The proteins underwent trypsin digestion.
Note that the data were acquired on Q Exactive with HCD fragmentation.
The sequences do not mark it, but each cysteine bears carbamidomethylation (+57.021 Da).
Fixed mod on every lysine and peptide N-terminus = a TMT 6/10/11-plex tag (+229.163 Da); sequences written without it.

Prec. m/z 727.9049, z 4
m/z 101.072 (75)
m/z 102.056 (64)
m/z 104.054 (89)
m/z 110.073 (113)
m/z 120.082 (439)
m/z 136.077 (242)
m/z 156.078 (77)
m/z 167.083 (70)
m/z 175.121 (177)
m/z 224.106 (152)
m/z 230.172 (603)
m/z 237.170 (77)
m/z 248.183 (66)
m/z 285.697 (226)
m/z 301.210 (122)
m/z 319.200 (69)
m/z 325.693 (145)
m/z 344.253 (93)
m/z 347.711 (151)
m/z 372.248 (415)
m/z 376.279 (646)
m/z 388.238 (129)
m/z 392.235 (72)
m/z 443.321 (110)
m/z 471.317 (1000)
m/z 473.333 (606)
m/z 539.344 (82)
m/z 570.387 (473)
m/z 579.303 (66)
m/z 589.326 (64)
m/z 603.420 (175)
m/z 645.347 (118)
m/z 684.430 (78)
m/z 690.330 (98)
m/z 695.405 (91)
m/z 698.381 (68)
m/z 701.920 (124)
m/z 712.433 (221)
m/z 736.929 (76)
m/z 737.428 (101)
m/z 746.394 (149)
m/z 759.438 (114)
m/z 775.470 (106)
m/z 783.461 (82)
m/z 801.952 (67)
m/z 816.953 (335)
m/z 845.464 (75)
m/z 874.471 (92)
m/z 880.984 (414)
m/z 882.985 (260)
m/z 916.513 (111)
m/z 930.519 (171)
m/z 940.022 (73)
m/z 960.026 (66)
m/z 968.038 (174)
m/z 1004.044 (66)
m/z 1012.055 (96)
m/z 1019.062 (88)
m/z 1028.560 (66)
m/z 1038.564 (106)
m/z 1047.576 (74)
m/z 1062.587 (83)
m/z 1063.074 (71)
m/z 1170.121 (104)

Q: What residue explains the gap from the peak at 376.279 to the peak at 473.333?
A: The observed gap, 97.054, agrees with the residue mass of proline (P), 97.053.

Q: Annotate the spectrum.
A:
mz,ion
376.28,y1 +K
473.33,y2 +P
237.17,y2^2
570.39,y3 +P
285.70,y3^2
684.43,y4 +N
645.35,b5
746.39,b6 +T
845.46,b7 +V
701.92,b10^2 +TVK
759.44,b11^2 +D
816.95,b12^2 +D
880.98,b13^2 +Q
930.52,b14^2 +V
1004.04,b15^2 +F
1047.58,b16^2 +S
1170.12,b18^2 +MN
1038.56,b16-H2O^2
101.07,immonium Q
102.06,immonium E
104.05,immonium M
120.08,immonium F
230.17,tag ion

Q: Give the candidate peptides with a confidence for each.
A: TEGGATVTVKDDQVFSMNPPK, probability 99%